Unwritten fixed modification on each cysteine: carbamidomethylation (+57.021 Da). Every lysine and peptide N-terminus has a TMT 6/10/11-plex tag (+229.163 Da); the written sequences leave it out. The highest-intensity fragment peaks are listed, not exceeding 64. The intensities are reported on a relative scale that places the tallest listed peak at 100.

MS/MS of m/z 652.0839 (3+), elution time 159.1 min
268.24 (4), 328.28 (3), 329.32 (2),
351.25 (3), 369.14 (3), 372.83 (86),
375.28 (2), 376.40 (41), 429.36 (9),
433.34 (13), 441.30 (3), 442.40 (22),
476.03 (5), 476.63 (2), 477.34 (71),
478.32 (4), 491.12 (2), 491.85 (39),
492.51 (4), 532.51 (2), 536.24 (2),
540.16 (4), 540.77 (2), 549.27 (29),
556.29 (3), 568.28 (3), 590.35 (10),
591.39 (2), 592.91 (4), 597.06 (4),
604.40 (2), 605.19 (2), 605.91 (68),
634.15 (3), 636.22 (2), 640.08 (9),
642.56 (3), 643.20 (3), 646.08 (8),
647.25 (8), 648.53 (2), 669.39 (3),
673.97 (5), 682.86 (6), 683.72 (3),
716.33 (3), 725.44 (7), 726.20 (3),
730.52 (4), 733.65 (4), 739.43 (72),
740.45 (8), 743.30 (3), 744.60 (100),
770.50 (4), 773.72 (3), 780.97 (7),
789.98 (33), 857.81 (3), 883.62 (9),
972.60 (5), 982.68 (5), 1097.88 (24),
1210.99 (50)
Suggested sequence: VLNLTLVDLPGITK 0.99
Calculated mass: 1953.2280 Da
Mass error: +1.0 ppm
Cleavages seen: 12 of 13
Source protein: Dynamin-related protein (PAPYR_10702, A0ABQ8U805)
Protein positions: 132-145
Protein's organism: Paratrimastix pyriformis
Measured neutral mass: 1953.230 Da
Labelled peaks:
268.24 (4) = ?, 328.28 (3) = ?, 329.32 (2) = ?,
351.25 (3) = ?, 369.14 (3) = ?, 372.83 (86) = y5^2,
375.28 (2) = ?, 376.40 (41) = y1, 429.36 (9) = y6^2,
433.34 (13) = ?, 441.30 (3) = ?, 442.40 (22) = b2,
476.03 (5) = ?, 476.63 (2) = ?, 477.34 (71) = y2,
478.32 (4) = y2+i, 491.12 (2) = ?, 491.85 (39) = b7^2,
492.51 (4) = ?, 532.51 (2) = ?, 536.24 (2) = ?,
540.16 (4) = ?, 540.77 (2) = ?, 549.27 (29) = b8^2,
556.29 (3) = b3, 568.28 (3) = ?, 590.35 (10) = y3,
591.39 (2) = y3+i, 592.91 (4) = y9^2, 597.06 (4) = ?,
604.40 (2) = ?, 605.19 (2) = ?, 605.91 (68) = b9^2,
634.15 (3) = ?, 636.22 (2) = ?, 640.08 (9) = ?,
642.56 (3) = ?, 643.20 (3) = ?, 646.08 (8) = ?,
647.25 (8) = y4, 648.53 (2) = ?, 669.39 (3) = b4,
673.97 (5) = ?, 682.86 (6) = ?, 683.72 (3) = ?,
716.33 (3) = ?, 725.44 (7) = ?, 726.20 (3) = ?,
730.52 (4) = ?, 733.65 (4) = ?, 739.43 (72) = b12^2,
740.45 (8) = ?, 743.30 (3) = ?, 744.60 (100) = y5,
770.50 (4) = b5, 773.72 (3) = ?, 780.97 (7) = ?,
789.98 (33) = b13^2, 857.81 (3) = ?, 883.62 (9) = b6,
972.60 (5) = y7, 982.68 (5) = b7, 1097.88 (24) = b8,
1210.99 (50) = b9

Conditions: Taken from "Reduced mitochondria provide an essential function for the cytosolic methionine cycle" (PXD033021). Species sampled: Paratrimastix pyriformis. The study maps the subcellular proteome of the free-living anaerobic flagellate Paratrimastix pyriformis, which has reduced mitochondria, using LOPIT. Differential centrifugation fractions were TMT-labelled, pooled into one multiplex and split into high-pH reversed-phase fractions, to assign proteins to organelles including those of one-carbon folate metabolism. Sample conditions: material: cells; tmt channels: differential centrifugation subcellular fractions (LOPIT). Proteolytic enzyme: trypsin. Instrument used: Orbitrap Fusion. Fragmentation used: CID. Fragments were measured at unit resolution, so match them within 0.5 m/z.